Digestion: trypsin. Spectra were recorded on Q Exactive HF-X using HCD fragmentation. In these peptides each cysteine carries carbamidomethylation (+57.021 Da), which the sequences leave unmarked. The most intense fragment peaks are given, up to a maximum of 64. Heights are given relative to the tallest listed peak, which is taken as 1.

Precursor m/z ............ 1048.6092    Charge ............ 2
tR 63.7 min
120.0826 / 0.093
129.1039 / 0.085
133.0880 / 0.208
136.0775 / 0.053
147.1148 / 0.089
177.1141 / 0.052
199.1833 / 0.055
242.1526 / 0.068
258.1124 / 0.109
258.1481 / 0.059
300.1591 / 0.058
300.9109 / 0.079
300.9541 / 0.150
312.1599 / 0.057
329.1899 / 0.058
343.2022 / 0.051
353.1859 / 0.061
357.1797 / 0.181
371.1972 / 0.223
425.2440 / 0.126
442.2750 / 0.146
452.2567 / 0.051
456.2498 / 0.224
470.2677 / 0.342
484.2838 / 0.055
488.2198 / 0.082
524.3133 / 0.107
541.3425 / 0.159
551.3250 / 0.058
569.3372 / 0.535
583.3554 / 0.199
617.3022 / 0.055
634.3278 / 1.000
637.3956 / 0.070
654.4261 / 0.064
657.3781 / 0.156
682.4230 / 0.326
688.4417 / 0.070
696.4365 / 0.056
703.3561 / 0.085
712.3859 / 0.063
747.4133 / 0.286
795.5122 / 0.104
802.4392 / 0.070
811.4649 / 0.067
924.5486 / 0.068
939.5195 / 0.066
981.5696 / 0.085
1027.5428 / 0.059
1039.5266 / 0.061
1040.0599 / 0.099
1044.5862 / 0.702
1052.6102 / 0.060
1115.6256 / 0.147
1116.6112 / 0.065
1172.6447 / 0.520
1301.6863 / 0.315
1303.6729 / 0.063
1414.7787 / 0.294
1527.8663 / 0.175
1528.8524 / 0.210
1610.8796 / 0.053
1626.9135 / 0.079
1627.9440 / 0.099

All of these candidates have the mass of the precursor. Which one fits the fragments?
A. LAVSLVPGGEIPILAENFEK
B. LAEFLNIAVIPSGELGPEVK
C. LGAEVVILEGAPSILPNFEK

Choice C (LGAEVVILEGAPSILPNFEK). Match counts for b and y ions: 1 for A, 1 for B and 18 for C.

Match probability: 90%
Peak identities: 120.08 = imm(F), 129.10 = y1-H2O, 147.11 = y1, 242.15 = b3, 258.11 = internal-GAE, 258.15 = y2-H2O, 300.16 = internal-AEV, 343.20 = a4, 353.19 = b4-H2O, 357.18 = internal-GAEV, 371.20 = b4, 442.28 = a5, 452.26 = b5-H2O, 470.27 = b5, 488.22 = internal-PNFE, 541.34 = a6, 551.33 = b6-H2O, 569.34 = b6, 617.30 = y5-NH3, 634.33 = y5, 654.43 = a7, 682.42 = b7, 747.41 = y6, 795.51 = b8, 924.55 = b9, 981.57 = b10, 1044.59 = y9, 1052.61 = b11, 1115.63 = y10, 1172.64 = y11, 1301.69 = y12, 1414.78 = y13, 1527.87 = y14